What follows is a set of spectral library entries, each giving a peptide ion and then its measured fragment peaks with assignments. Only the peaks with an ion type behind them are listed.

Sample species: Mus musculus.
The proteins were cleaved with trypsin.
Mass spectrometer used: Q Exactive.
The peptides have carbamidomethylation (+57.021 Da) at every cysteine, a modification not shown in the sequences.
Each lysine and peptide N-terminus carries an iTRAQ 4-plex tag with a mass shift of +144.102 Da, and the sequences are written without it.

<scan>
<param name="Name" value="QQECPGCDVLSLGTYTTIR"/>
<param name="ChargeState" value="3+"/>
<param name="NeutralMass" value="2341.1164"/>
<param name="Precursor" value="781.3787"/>
<mass>133.043 136.076 145.108 158.092 175.119 273.167 315.112 389.251 401.227 430.139 530.268 653.366 662.305 690.299 736.405 754.409 793.423 811.431 844.372 924.517 993.539 1011.546 1119.429 1124.631</mass>
<h>188 409 425 124 710 134 99 87 132 642 352 99 214 999 99 110 172 673 187 148 94 519 409 260</h>
<assignment>"imm. C(cam)" "imm. Y" "tag ion" "y1-NH3+" "y1+" "b1+" "internal CPG" "y3+" "b2+" "internal PGCD" "b3+" "y5+" "a4+" "b4+" "y6-H2O+" "y6+" "y7-H2O+" "y7+" "b6+" "y8+" "y9-H2O+" "y9+" "b8+" "y10+"</assignment>
</scan>
Conf.: 99%

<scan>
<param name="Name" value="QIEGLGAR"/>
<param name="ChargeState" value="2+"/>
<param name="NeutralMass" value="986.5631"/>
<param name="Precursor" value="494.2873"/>
<mass>112.087 145.108 158.092 175.119 229.129 242.150 245.173 273.168 286.151 300.155 303.177 386.252 399.235 416.261 456.256 473.283 485.279 485.776 515.295 572.317 584.314 585.302 602.326 657.406 668.372 685.402 715.410 725.396 742.422</mass>
<h>89 505 356 819 97 60 180 615 255 70 90 152 67 81 119 776 58 407 147 324 115 52 504 77 90 111 999 113 175</h>
<assignment>"imm. R-NH3" "tag ion" "y1-NH3+" "y1+" "y2-NH3+" "internal LGA" "a1+" "b1+" "y3-NH3+" "internal IEG" "y3+" "b2+" "y4-NH3+" "y4+" "y5-NH3+" "y5+" "parent-H2O++" "parent-NH3++" "b3+" "b4+" "y6-H2O+" "y6-NH3+" "y6+" "a5+" "b5-NH3+" "b5+" "y7+" "b6-NH3+" "b6+"</assignment>
</scan>
Conf.: 99%